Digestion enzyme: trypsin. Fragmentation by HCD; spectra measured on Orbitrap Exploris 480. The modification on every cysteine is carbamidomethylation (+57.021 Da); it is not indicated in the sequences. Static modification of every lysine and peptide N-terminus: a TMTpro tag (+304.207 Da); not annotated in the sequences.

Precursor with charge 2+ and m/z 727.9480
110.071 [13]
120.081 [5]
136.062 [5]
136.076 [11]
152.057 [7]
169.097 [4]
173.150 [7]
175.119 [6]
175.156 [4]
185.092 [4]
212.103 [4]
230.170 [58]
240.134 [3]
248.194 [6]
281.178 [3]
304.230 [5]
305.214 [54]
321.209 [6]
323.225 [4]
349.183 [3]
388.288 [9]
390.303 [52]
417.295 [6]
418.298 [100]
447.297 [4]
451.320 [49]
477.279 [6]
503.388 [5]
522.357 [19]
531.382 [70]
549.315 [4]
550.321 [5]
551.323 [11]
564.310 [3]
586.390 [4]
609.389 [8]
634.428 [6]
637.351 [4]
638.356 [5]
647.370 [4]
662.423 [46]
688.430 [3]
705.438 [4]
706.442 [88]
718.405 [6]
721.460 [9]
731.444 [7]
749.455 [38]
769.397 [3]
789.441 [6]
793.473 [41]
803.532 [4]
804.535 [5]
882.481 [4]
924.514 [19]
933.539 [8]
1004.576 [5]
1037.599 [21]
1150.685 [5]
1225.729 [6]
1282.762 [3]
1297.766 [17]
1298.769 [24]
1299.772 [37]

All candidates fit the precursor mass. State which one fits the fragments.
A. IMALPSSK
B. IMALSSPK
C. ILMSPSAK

C, sequence ILMSPSAK.

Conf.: 99%
Assignments: b1 = 418.298 | y4 = 706.442 | b2 = 531.382 | tag ion = 305.214 | a1 = 390.303 | y1 = 451.320 | b3 = 662.423 | y5 = 793.473 | b4 = 749.455 | y7 = 1037.599 | y2 = 522.357 | y6 = 924.514 | a4 = 721.460 | b6 = 933.539 | y3 = 609.389 | b4-H2O = 731.444 | a3 = 634.428 | a2 = 503.388 | b7 = 1004.576 | internal SP = 185.092 | y4-H2O = 688.430